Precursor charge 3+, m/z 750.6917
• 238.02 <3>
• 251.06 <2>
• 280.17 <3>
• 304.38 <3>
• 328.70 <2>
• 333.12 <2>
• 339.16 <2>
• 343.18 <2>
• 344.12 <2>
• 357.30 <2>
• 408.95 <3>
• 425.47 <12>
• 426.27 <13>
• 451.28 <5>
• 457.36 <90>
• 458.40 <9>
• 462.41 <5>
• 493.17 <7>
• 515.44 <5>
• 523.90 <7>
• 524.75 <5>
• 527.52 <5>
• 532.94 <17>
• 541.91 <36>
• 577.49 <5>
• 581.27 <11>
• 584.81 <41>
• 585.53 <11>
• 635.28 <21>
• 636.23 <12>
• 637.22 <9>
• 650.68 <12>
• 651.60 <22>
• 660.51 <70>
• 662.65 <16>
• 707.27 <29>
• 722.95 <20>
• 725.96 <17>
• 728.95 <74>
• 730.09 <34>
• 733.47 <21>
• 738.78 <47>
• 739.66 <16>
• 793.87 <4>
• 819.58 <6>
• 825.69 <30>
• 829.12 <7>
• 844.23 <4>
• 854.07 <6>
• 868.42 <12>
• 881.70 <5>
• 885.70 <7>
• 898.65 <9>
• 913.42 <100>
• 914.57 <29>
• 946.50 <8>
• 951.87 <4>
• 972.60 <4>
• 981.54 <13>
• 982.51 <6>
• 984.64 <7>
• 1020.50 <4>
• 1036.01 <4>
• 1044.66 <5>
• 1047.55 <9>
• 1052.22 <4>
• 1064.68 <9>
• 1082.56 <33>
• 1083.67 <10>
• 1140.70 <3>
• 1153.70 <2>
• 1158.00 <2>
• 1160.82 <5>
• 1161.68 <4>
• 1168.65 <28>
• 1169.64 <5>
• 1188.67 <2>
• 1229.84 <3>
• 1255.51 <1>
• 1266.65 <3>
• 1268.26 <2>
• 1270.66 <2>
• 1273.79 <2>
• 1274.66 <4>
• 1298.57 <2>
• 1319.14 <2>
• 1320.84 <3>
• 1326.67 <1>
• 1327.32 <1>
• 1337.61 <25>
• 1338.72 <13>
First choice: no peptide assigned

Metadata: Source species: Homo sapiens. The sample: strain: MCF-7; material: cells; extract: immunoprecipitate, in-gel trypsin digest. Digestion protease: trypsin. MS2 resolution: low (0.5 m/z tolerance).